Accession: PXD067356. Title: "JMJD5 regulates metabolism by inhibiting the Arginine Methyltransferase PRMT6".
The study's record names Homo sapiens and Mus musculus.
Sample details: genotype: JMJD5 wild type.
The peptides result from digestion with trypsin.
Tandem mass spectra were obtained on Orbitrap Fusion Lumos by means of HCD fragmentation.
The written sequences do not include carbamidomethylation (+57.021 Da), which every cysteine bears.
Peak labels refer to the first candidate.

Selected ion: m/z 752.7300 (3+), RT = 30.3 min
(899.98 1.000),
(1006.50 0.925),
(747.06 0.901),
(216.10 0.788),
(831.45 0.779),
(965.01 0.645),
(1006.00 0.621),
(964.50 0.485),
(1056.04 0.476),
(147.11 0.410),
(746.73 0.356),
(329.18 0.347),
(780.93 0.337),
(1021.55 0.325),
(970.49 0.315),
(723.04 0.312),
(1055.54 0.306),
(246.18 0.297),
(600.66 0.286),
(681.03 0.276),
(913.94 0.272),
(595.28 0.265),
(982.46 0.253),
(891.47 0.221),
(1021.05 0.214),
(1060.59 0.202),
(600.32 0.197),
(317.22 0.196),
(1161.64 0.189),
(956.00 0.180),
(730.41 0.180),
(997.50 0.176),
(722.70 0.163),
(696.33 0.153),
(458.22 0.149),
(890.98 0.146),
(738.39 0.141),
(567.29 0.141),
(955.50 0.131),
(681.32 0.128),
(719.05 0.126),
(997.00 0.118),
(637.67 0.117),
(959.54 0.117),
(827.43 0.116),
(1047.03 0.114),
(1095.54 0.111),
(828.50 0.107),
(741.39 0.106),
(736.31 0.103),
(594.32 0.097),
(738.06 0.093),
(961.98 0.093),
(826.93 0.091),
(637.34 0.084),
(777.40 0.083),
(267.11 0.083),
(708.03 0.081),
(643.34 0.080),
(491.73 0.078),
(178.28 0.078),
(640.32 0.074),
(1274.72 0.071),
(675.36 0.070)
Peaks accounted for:
147.11: y1
246.18: y2
317.22: y3
828.50: y7
959.54: y8
1060.59: y9
1161.64: y10
1274.72: y11
730.41: y13++
780.93: y14++
831.45: y15++
899.98: y16++
964.50: y17++
643.34: y17+++
1021.05: y18++
681.03: y18+++
719.05: y19+++
216.10: b2
329.18: b3
458.22: b4
595.28: b5
696.33: b6
982.46: b9
491.73: b9++
1095.54: b10
913.94: b16++
970.49: b17++
1006.00: b18++
1055.54: b19++
890.98: y16-H2O++
891.47: y16-NH3++
955.50: y17-H2O++
956.00: y17-NH3++
640.32: b12-H2O++
961.98: b17-NH3++
997.00: b18-H2O++
997.50: b18-NH3++
1047.03: b19-NH3++
567.29: a5
746.73: p-H2O+++
747.06: p-NH3+++
267.11: internal-EH
965.01: y17++ isotope
1006.50: b18++ isotope
1021.55: y18++ isotope
1056.04: b19++ isotope
ID: TNLEHTTGQLTTMNRQIAVK - 99%
PTMs: none | Elemental formula: C94H162N30O32S | Calculated monoisotopic mass: 2255.1692 Da | Bonds covered: 16 of 19 | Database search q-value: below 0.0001 | Protein match: Outer kinetochore KNL1 complex subunit KNL1 (KNL1, Q8NG31) | Taxon: Homo sapiens | Observed mass: 2255.168 Da